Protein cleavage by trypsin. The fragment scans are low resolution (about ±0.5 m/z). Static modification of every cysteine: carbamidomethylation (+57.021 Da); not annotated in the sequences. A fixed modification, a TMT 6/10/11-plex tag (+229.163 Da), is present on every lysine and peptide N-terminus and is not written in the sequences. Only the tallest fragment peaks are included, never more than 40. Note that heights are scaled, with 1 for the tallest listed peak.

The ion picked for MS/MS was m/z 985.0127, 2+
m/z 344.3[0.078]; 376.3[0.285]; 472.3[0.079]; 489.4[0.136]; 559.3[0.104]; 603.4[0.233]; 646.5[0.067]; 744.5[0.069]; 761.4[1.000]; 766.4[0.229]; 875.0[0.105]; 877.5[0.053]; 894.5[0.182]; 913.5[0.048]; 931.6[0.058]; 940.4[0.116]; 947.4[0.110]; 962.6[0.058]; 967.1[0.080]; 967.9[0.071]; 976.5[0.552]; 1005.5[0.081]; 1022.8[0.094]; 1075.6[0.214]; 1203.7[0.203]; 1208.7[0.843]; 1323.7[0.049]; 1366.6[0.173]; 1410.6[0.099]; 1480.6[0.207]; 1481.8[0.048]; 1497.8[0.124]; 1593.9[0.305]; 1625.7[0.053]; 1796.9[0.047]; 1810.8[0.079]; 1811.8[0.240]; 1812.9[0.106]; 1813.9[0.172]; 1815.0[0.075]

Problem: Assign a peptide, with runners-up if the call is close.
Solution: NQSSDWQQYNIK
Confidence: near certain, 99%

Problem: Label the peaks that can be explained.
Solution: b5 = 761.4; y7 = 1208.7; precursor-H2O++ = 976.5; b11 = 1593.9; y1 = 376.3; y3 = 603.4; y4 = 766.4; b7 = 1075.6; b10 = 1480.6; b8 = 1203.7; y5 = 894.5; b9 = 1366.6; y2 = 489.4; y10 = 1497.8; b6 = 947.4; b3 = 559.3; y9 = 1410.6; y6 = 1022.8; y6-NH3 = 1005.5; b1 = 344.3; b5-NH3 = 744.5; b4 = 646.5; y11 = 1625.7; y5-NH3 = 877.5; y8 = 1323.7; b10 13C = 1481.8

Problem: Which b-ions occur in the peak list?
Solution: b1, b3, b4, b5, b6, b7, b8, b9, b10 and b11.

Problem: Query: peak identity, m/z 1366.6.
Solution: The signal at m/z 1366.6 corresponds to b9, namely the first 9 residues (NQSSDWQQY), charge 1+.